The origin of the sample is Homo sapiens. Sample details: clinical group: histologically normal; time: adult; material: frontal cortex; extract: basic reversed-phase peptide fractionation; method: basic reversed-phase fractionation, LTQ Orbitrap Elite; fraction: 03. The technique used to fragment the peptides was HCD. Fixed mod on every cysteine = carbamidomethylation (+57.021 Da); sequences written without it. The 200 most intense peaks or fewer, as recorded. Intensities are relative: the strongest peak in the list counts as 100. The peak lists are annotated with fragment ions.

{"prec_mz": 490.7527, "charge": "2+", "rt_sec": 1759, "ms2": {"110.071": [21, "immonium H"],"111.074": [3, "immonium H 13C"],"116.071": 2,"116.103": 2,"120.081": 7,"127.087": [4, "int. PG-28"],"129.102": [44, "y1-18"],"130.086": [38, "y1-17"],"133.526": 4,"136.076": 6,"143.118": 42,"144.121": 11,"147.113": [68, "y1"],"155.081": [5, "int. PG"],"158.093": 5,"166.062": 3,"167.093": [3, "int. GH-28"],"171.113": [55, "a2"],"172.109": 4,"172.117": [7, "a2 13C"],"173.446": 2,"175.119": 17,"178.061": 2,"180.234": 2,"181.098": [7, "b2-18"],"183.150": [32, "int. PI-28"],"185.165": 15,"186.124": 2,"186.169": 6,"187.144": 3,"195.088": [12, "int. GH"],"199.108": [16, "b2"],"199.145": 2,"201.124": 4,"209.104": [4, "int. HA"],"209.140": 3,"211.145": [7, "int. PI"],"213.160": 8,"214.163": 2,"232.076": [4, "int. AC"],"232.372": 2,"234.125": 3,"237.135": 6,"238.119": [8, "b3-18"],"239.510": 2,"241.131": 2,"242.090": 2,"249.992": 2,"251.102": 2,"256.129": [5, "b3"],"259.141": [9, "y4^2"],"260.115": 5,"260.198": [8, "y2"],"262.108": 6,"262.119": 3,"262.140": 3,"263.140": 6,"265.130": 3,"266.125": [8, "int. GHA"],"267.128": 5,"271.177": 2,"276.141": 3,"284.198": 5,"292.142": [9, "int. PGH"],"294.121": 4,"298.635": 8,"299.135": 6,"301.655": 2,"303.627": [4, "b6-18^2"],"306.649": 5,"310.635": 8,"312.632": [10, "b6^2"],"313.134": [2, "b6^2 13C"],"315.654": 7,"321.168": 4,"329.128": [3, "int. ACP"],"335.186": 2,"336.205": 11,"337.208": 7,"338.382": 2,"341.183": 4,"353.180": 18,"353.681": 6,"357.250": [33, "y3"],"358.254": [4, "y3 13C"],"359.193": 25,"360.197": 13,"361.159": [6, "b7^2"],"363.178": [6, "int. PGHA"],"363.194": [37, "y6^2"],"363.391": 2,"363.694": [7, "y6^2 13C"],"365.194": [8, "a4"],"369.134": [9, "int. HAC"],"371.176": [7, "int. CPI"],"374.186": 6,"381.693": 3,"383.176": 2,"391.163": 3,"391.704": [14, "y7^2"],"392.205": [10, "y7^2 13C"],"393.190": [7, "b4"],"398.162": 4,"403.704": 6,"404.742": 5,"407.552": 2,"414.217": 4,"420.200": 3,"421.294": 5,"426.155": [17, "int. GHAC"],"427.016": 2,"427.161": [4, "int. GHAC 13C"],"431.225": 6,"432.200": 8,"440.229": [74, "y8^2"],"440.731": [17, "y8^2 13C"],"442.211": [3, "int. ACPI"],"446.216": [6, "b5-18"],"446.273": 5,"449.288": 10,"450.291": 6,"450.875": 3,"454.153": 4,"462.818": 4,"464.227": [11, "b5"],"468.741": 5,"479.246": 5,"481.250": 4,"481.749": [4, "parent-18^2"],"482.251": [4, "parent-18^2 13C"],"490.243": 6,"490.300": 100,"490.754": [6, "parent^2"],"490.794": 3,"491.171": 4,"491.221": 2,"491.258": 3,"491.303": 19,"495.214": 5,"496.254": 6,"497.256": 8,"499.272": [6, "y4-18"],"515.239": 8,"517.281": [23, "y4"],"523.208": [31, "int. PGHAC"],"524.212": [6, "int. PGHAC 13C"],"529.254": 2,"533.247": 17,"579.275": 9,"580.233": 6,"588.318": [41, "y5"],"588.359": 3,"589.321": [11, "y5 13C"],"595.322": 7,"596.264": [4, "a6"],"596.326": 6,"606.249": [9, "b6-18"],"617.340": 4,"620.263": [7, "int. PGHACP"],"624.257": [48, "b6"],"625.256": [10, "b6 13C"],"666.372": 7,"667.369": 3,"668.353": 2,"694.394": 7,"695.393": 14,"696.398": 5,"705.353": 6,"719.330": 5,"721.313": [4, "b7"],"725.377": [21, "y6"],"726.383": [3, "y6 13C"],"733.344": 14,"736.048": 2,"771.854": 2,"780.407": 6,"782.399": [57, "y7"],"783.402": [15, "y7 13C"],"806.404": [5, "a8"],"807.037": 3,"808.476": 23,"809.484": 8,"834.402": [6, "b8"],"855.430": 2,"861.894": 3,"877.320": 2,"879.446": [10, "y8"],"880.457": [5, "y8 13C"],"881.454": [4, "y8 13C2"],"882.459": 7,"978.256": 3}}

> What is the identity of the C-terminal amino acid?
Lysine [K].

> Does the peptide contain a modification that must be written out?
No modification to report.

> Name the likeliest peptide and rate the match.
TPGHACPIK
Est. probability: 0.99